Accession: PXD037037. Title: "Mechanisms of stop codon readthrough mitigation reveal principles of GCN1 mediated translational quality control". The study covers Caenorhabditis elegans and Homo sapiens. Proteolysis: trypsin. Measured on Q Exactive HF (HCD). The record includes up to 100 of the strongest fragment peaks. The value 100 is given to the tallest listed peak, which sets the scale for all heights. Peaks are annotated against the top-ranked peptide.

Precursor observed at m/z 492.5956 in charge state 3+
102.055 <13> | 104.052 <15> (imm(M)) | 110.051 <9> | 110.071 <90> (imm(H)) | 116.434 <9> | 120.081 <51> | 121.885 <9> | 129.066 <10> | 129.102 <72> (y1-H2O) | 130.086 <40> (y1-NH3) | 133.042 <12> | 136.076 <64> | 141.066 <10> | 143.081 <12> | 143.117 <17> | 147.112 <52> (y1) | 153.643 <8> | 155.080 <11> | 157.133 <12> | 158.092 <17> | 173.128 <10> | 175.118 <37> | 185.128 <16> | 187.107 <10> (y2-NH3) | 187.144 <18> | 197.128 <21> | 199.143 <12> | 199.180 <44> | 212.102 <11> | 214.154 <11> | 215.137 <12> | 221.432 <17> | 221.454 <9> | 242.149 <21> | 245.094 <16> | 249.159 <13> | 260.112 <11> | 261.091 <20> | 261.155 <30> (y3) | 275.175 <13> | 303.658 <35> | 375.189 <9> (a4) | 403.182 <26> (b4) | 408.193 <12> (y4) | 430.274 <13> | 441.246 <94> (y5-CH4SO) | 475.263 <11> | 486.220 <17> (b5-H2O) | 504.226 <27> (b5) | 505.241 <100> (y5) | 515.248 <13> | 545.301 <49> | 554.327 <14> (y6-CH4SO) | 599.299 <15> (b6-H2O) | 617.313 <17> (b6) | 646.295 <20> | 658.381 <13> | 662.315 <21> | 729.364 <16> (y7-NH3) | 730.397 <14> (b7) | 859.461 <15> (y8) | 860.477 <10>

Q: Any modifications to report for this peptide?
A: Yes. What should be reported: oxidation on M11.

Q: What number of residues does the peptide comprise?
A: Number of residues: 14.

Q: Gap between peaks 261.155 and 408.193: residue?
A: That is a gap of 147.038, so it matches methionine (M) with oxidation (residue mass 147.035).

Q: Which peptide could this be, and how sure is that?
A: HAGHTLLQIPM[Oxidation]GGK
P(correct): 99%

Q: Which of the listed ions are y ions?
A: y1, y3, y4, y5 and y8.

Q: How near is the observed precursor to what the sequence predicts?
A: -4.4 ppm, based on a calculated m/z of 492.5978.

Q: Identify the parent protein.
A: Nitric oxide-associated protein 1 (NOA1, Q8NC60, Homo sapiens), residues 581 to 594.

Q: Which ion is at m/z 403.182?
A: You are looking at b4 at m/z 403.182, which corresponds to the first 4 residues (HAGH), charge 1+.